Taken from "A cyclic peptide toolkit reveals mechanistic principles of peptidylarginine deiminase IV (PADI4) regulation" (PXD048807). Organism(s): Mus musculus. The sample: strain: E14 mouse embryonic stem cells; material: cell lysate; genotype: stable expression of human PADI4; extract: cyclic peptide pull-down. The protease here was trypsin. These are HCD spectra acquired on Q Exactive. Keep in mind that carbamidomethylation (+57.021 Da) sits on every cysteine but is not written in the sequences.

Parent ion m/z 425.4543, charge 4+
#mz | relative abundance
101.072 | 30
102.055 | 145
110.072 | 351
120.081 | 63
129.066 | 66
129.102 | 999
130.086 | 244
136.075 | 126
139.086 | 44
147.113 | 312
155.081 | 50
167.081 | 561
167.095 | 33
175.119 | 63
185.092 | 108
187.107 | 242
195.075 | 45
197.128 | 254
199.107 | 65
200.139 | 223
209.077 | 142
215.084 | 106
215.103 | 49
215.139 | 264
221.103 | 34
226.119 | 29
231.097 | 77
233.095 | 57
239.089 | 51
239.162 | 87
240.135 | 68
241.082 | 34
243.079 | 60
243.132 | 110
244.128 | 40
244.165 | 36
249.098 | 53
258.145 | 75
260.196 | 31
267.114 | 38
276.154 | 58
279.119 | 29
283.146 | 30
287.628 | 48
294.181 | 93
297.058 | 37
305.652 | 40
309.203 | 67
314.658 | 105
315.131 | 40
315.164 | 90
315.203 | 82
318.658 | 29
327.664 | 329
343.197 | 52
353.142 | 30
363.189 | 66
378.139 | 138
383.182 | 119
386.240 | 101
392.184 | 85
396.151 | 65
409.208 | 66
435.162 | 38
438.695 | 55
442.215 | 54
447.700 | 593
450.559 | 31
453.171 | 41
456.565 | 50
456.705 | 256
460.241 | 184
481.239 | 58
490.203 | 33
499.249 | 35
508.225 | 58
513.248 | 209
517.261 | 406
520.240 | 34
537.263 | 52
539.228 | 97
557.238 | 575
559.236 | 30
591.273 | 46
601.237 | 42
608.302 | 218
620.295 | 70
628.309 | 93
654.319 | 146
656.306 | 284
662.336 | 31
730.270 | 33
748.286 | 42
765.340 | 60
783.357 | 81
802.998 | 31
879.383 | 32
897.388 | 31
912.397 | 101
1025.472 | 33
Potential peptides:
* EMAKDVIEEHGPSEK (prob. 0.99)
Theoretical neutral mass: 1697.7931 Da
Precursor mass error: -2.9 ppm
Share of listed intensity explained: 70%
Organism: Mus musculus
Order taken from the database: E1-A3, K4-V6
Annotation: y1-H2O 129.102 | y8-H2O²⁺ 447.700 | b5-H2O 557.238 | internal PS-H2O 167.081 | y5 517.261 | imm H 110.072 | y6²⁺ 327.664 | y1 147.113 | b6-H2O 656.306 | internal IE-CO 215.139 | y8²⁺ 456.705 | y1-NH3 130.086 | internal DV-CO 187.107 | internal AK 200.139 | y9²⁺ 513.248 | y4 460.241 | y6 654.319 | a1 102.055 | internal EEH-H2O 378.139 | y7-H2O²⁺ 383.182 | internal IE 243.132 | internal PS 185.092 | y8 912.397 | internal AKD 315.164 | y7²⁺ 392.184 | y7 783.357 | y2-H2O 258.145 | b11²⁺ 620.295 | y3 363.189 | internal EEH 396.151 | b2-H2O 243.079 | y2 276.154 | a2 233.095 | b4-H2O 442.215 | internal KDV 343.197 | y12³⁺ 456.565 | internal GP 155.081 | internal DV 215.103 | internal EEHG 453.171 | internal KD 244.128 | y5-H2O 499.249 | y6-H2O²⁺ 318.658 | b5-H2O²⁺ 279.119